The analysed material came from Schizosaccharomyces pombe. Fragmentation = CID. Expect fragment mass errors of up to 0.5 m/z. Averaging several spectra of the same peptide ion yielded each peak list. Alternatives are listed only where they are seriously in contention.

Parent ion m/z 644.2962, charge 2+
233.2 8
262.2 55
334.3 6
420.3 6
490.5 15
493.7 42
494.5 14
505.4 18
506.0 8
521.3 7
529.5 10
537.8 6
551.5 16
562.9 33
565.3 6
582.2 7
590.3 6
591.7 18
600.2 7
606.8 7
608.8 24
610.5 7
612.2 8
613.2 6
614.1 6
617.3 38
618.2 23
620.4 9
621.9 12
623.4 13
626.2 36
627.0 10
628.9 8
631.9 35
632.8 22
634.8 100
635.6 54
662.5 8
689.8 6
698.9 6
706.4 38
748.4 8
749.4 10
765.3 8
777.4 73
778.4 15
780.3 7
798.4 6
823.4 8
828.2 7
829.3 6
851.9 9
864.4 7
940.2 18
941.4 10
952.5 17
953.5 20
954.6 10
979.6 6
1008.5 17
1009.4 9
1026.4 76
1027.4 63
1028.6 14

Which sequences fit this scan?
YPSYASELDSR, 0.99

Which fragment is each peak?
- p-H2O++, 634.8
- b9, 1026.4
- y7, 777.4
- y2, 262.2
- y6, 706.4
- y10++, 562.9
- b9-H2O, 1008.5
- y4, 490.5
- y7 isotope, 778.4
- b9-H2O isotope, 1009.4
- a2, 233.2
- b5, 582.2
- b7-H2O, 780.3
- b7, 798.4

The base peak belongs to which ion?
Assignment for m/z 634.8: p-H2O++, i.e. the whole peptide after loss of water.

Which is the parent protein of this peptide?
Cell wall integrity and stress response component 1 (wsc1, P87179), residues 333 to 343.

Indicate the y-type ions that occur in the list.
y2, y4, y6, y7 and y10.